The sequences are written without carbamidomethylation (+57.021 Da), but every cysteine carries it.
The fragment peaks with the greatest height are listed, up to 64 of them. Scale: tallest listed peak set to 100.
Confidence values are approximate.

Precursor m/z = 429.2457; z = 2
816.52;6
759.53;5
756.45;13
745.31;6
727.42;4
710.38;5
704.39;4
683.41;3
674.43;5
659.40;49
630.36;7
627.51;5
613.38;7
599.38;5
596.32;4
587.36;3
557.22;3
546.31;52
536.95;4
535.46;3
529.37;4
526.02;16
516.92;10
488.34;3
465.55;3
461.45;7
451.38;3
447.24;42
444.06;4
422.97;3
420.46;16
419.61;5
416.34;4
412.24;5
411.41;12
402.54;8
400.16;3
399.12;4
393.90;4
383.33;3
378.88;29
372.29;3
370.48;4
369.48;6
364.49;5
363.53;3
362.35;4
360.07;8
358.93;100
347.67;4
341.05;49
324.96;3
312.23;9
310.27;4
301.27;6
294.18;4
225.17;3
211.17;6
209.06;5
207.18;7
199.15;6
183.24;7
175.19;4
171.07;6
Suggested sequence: TPLVSGQR (prob. 0.99)
Theoretical neutral mass: 856.4767 Da
Precursor mass error: +0.2 ppm
Backbone bonds with an ion: 5 of 7
Neutral mass: 856.477 Da
Stretches of unproven order: S5-Q7
Assigned peaks:
816.52;6 "unknown"
759.53;5 "unknown"
756.45;13 "y7"
745.31;6 "unknown"
727.42;4 "unknown"
710.38;5 "unknown"
704.39;4 "unknown"
683.41;3 "b7"
674.43;5 "unknown"
659.40;49 "y6"
630.36;7 "unknown"
627.51;5 "unknown"
613.38;7 "unknown"
599.38;5 "unknown"
596.32;4 "unknown"
587.36;3 "unknown"
557.22;3 "unknown"
546.31;52 "y5"
536.95;4 "unknown"
535.46;3 "unknown"
529.37;4 "unknown"
526.02;16 "unknown"
516.92;10 "unknown"
488.34;3 "unknown"
465.55;3 "unknown"
461.45;7 "unknown"
451.38;3 "unknown"
447.24;42 "y4"
444.06;4 "unknown"
422.97;3 "unknown"
420.46;16 "parent-H2O++"
419.61;5 "unknown"
416.34;4 "unknown"
412.24;5 "b4 iso1"
411.41;12 "b4"
402.54;8 "unknown"
400.16;3 "unknown"
399.12;4 "unknown"
393.90;4 "unknown"
383.33;3 "unknown"
378.88;29 "y7++"
372.29;3 "unknown"
370.48;4 "unknown"
369.48;6 "unknown"
364.49;5 "unknown"
363.53;3 "unknown"
362.35;4 "unknown"
360.07;8 "unknown"
358.93;100 "unknown"
347.67;4 "unknown"
341.05;49 "unknown"
324.96;3 "unknown"
312.23;9 "b3"
310.27;4 "unknown"
301.27;6 "unknown"
294.18;4 "b3-H2O"
225.17;3 "unknown"
211.17;6 "unknown"
209.06;5 "unknown"
207.18;7 "unknown"
199.15;6 "b2"
183.24;7 "unknown"
175.19;4 "y1"
171.07;6 "a2"

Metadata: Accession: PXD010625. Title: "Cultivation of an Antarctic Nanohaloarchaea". Recorded for this sample: run type: fraction series; organism: Candidatus Nanohaloarchaeum antarcticus with Halorubrum lacusprofundi (enrichment co-culture); material: cells (whole cell protein extract); extract: SDS-PAGE gel slice, in-gel trypsin digest; fraction: gel slice 95-175 kDa. The digestion used trypsin. Acquired on Orbitrap Fusion Lumos. The fragment scans are low resolution (about ±0.5 m/z).